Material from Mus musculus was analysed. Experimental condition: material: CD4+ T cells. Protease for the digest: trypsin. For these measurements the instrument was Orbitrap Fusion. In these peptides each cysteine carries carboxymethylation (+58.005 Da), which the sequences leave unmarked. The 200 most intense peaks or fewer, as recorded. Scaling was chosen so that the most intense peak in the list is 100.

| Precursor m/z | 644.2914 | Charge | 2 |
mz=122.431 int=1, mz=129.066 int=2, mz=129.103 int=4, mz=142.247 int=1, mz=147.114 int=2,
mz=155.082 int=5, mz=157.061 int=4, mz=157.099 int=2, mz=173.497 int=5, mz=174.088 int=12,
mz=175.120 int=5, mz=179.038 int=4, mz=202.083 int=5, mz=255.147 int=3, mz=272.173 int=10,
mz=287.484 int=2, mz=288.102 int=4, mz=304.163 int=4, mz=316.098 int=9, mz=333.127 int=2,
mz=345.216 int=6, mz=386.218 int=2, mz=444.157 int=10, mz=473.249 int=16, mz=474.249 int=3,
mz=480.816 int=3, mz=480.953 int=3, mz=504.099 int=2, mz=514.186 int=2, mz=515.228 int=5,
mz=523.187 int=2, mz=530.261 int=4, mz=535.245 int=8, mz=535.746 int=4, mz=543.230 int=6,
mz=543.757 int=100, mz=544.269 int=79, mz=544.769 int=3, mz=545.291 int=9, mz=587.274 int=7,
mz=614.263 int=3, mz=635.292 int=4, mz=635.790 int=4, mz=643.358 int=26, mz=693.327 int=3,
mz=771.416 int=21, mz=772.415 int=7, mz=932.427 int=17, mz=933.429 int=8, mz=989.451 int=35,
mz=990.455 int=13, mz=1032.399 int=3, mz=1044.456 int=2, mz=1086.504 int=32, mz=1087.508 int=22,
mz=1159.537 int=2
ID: NSPGCQVASNPR
Conf.: 99%
Alternative assignments: none
Formula: C50H82N18O20S | Monoisotopic mass: 1286.5673 Da | Precursor mass error: +0.7 ppm | Matched intensity: 66% | Backbone bonds with an ion: 9 of 11 | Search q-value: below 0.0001 | From protein: 5'-3' exoribonuclease 2 (Xrn2, Q9DBR1) | Residues: 447-458 | Taxon: Mus musculus
Matched peaks: {"175.120": "y1", "272.173": "y2", "386.218": "y3", "473.249": "y4", "771.416": "y7", "932.427": "y8", "989.451": "y9", "1086.504": "y10", "543.757": "y10^2", "587.274": "y11^2", "202.083": "b2", "255.147": "y2-NH3", "535.245": "y10-NH3^2", "174.088": "a2", "635.292": "precursor-H2O^2", "155.082": "int. PG", "316.098": "int. PGC", "444.157": "int. PGCQ", "543.230": "int. PGCQV", "614.263": "int. PGCQVA", "474.249": "y4 13C", "535.746": "y10-NH3^2 13C", "635.790": "precursor-H2O^2 13C", "772.415": "y7 13C", "933.429": "y8 13C", "990.455": "y9 13C", "1087.508": "y10 13C"}